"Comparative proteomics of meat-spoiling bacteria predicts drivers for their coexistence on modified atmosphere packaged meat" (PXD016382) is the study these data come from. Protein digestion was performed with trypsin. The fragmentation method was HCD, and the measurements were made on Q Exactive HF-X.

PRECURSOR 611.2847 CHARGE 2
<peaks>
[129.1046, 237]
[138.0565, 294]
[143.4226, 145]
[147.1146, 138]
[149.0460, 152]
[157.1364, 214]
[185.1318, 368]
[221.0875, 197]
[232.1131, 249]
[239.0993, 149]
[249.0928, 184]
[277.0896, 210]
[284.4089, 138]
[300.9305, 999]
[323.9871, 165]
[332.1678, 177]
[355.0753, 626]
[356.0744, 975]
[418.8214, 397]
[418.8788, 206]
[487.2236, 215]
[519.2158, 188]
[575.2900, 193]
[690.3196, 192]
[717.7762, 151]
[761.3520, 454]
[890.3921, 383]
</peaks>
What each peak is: 147.11 is y1, 575.29 is y5, 690.32 is y6, 761.35 is y7, 890.39 is y8, 519.22 is y9++, 185.13 is b2, 332.17 is b3, 129.10 is y1-H2O, 487.22 is y9-CH4SO++, 157.14 is a2
Top hit: IAM(ox)EADGNQEK
Confidence: very likely
Runners-up: n/a
Mods: oxidation on M3 | Calculated monoisotopic mass: 1220.5343 Da | Error: +16.8 ppm | Explained intensity: 34% | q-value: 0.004 | Neutral mass: 1220.555 Da | Residues whose order the peaks leave open: I1-A2, G7-E10